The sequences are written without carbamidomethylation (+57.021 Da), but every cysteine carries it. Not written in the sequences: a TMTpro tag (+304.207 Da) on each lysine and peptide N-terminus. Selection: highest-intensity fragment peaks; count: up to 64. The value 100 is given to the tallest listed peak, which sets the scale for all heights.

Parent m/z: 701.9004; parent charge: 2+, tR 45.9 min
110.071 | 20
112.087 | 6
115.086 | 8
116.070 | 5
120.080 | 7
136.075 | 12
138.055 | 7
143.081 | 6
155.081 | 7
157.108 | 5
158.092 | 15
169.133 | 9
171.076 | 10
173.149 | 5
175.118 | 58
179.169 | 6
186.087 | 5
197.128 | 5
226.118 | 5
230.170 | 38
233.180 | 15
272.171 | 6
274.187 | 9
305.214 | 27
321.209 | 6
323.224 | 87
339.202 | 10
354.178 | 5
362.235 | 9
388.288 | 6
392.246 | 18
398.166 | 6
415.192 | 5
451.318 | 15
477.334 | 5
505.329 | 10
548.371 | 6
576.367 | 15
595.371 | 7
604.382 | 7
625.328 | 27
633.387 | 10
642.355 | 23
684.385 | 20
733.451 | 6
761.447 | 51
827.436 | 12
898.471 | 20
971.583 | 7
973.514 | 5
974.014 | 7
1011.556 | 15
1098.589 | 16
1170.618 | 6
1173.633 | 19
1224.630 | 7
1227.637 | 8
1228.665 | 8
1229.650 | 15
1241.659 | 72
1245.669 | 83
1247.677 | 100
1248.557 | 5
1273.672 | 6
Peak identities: y1 = 175.12, y5 = 642.36, y7 = 827.44, y8 = 898.47, y9 = 1011.56, b1 = 392.25, b2 = 505.33, b3 = 576.37, b4 = 633.39, b5 = 761.45, b7 = 971.58, y1-H2O = 157.11, y1-NH3 = 158.09, y3-NH3 = 415.19, y5-NH3 = 625.33, a2 = 477.33, a3 = 548.37, a5 = 733.45, QPL internal = 339.20, AGQP internal = 354.18, imm. R-NH3 = 112.09, cleaved tag = 305.21
Peptide call: SLAGQPLQER - very strong
PTMs: only the fixed ones
Monoisotopic mass: 1401.7901 Da
Precursor mass error: -2.7 ppm
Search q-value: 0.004
Protein match: Apolipoprotein E (APOE, P02649)
Location: 215-224

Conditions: Material from Homo sapiens was analysed. The protease used was trypsin. The fragmentation method was HCD, and the measurements were made on Orbitrap Exploris 480.